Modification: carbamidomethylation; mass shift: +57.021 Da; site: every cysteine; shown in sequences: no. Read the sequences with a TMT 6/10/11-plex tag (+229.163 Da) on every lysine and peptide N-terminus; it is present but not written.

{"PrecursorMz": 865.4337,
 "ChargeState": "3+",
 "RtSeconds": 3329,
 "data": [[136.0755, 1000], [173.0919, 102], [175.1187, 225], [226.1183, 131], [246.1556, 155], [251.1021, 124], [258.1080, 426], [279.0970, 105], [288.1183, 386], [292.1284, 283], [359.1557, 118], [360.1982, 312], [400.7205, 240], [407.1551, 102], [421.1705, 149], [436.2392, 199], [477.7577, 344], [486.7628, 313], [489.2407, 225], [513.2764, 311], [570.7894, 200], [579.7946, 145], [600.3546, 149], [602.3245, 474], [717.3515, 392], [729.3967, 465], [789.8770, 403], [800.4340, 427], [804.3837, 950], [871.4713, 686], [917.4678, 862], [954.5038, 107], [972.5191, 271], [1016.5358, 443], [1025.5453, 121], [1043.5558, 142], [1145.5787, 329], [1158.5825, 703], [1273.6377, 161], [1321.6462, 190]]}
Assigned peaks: 175.12 y1+ | 246.16 y2+ | 360.20 y3+ | 489.24 y4+ | 602.32 y5+ | 717.35 y6+ | 804.38 y7+ | 917.47 y8+ | 1016.54 y9+ | 1145.58 y10+ | 1273.64 y11+ | 600.35 b3+ | 729.40 b4+ | 800.43 b5+ | 871.47 b6+ | 972.52 b7+ | 1043.56 b8+ | 1158.58 b9+ | 1321.65 b10+ | 954.50 b7-H2O+ | 1025.55 b8-H2O+ | 173.09 AT internal | 251.10 DY-CO internal | 258.11 QE internal | 279.10 DY internal | 288.12 TAD internal | 292.13 YQ internal | 359.16 ATAD internal | 407.16 DYQ internal | 421.17 YQE internal | 136.08 Y immonium
Sequence: QELEAATADYQEVLSDLENAR
Confidence: 99%
Molecular formula: C107[13C]4H177N28[15N]O42; Calculated monoisotopic mass: 2593.2710 Da; Precursor mass error: +3.2 ppm; Explained intensity: 82%; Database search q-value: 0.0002; From protein: Efflux RND transporter periplasmic adaptor subunit (DQK91_01460, A0A6P1ZQ27); Protein positions: 113-133

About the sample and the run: Sample organism: Oceanidesulfovibrio marinus. Experimental condition: run type: fraction series; strain: CS1; material: cells. Proteins were digested with trypsin. Measured on Q Exactive Plus (HCD).